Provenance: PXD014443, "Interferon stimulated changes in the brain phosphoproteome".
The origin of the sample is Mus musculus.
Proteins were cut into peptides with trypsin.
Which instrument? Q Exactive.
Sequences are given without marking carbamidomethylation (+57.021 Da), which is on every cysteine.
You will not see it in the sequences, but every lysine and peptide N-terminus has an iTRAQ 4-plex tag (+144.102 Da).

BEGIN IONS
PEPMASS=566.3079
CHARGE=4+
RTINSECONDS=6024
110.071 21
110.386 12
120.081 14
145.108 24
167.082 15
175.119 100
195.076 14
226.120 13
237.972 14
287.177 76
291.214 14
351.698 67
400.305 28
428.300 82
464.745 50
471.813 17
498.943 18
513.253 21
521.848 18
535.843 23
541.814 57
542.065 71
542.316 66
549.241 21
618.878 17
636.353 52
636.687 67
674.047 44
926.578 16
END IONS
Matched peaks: 145.108 (intact tag), 175.119 (y1), 226.120 (int. QP), 287.177 (y4++), 351.698 (y5++), 400.305 (a3), 428.300 (b3), 464.745 (y7++), 471.813 (b6++), 535.843 (b7++), 541.814 (prec-H3PO4++++), 542.065 (prec-H3PO4++++ isotope), 542.316 (prec-H3PO4++++ 2nd isotope), 618.878 (b9-H3PO4++)
ID: LGIIEKQPS[Phospho]PEELRER
Assignment confidence: 90%
Calculated monoisotopic mass: 2261.2024 Da
Bond coverage: 7 of 15
Protein: Protein PRRC2C (Prrc2c, Q3TLH4)
Order not shown by the fragments: L1-I3, I4-K6, P8-S9, P10-E11, L13-E15